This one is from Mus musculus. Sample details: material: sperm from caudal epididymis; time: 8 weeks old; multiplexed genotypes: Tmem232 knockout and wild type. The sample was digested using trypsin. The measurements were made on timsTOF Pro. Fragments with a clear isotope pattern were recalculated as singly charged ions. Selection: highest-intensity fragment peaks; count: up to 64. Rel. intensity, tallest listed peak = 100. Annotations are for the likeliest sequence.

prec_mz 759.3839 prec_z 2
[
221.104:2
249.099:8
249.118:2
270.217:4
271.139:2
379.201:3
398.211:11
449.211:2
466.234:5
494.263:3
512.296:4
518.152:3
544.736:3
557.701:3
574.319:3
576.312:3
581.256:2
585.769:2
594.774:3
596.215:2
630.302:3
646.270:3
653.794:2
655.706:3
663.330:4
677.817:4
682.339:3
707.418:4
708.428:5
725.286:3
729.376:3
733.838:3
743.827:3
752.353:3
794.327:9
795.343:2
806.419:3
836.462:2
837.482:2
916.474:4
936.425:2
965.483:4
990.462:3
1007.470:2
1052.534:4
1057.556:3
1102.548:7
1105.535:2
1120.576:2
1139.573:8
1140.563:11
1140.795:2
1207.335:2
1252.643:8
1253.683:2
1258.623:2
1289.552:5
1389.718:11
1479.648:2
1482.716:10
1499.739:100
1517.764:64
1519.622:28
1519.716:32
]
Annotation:
- 398.211: y3
- 707.418: y6
- 836.462: y7
- 1052.534: y9
- 1139.573: y10
- 1252.643: y11
- 1389.718: y12
- 466.234: b4
- 1007.470: b9
- 1120.576: b10
- 494.263: y4-NH3
- 249.099: b2-NH3
- 449.211: b4-NH3
- 794.327: b7-NH3
- 990.462: b9-NH3
- 1102.548: b10-H2O
- 677.817: b12-NH3++
- 1517.764: prec
Possible peptides:
* QHISSEEPVLHNK, very strong
Mods: none
Intensity explained: 34%
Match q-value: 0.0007
Protein match: L-lactate dehydrogenase (Ldhal6b, Q8BVP2)
Residues: 60-72
Species: Mus musculus
Neutral mass: 1516.753 Da
Termini: one end was not made by the enzyme
Residues whose order the peaks leave open: S5-E6, P8-V9, H11-K13